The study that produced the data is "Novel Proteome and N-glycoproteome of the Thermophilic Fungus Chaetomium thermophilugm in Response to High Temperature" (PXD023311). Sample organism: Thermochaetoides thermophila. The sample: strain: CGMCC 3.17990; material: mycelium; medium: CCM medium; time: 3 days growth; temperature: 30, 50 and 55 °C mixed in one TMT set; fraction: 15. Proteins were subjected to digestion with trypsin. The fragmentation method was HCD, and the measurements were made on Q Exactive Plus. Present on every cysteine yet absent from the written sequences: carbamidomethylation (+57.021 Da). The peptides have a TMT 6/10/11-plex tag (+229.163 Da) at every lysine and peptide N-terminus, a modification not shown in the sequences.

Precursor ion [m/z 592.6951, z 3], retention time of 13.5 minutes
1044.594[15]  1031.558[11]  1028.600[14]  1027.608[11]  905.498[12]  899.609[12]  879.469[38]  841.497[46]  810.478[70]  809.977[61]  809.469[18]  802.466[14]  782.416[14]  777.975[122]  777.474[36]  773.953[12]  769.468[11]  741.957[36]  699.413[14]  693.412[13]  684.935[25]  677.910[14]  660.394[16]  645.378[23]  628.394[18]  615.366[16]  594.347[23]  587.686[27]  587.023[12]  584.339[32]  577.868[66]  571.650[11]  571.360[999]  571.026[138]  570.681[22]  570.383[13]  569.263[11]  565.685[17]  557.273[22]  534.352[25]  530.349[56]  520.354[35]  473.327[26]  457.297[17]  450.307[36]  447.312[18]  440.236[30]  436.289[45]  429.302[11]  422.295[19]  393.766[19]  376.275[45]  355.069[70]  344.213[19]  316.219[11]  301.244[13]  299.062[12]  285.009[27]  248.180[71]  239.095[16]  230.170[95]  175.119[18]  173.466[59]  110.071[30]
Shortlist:
1. NLGKPVDM(ox)AK, 90%
Mods: oxidation on M8
Share of listed intensity explained: 51%
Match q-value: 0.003
Neutral mass: 1775.063 Da
Peak labels: [(571.360, "precursor-CH4SO^3"), (230.170, "intact tag"), (530.349, "y3-CH4SO"), (841.497, "y6-CH4SO"), (436.289, "b4^2"), (376.275, "y1"), (534.352, "b6^2"), (594.347, "y3"), (645.378, "y4-CH4SO"), (344.213, "b1"), (447.312, "y2"), (628.394, "y8-CH4SO^2"), (457.297, "b2"), (660.394, "y8^2"), (587.023, "precursor-NH3^3"), (905.498, "y6"), (429.302, "a2"), (316.219, "a1")]